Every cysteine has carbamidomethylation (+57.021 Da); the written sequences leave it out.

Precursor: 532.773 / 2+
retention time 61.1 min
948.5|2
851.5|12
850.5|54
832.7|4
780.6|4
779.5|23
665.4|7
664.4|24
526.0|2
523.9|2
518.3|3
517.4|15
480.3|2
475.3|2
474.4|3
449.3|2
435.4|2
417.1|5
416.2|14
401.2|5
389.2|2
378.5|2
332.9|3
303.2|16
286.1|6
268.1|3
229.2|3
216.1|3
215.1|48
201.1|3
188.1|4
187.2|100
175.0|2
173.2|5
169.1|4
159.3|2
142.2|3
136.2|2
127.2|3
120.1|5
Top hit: DVADFTLGAR (0.99)
Theoretical neutral mass: 1063.5298 Da; Intensity explained: 85%
Peak labels: imm. F (120.1), a2 (187.2), b2 (215.1), y2-NH3 (229.2), b3-H2O (268.1), y3 (303.2), y6^2+ (332.9), b4 (401.2), y4 (416.2), y4 isotope (417.1), y5 (517.4), y5 isotope (518.3), prec-H2O^2+ (523.9), y6 (664.4), y6 isotope (665.4), y7 (779.5), y7 isotope (780.6), y8 (850.5), y8 isotope (851.5)

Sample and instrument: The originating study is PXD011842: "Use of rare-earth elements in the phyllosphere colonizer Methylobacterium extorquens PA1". Organism of origin: Methylorubrum extorquens PA1. The sample: strain: PA1; material: bacterial cells. Enzymatic digestion was performed using trypsin. Fragmentation was carried out by HCD, with Orbitrap Fusion as the instrument. MS2 resolution: low (0.5 m/z tolerance).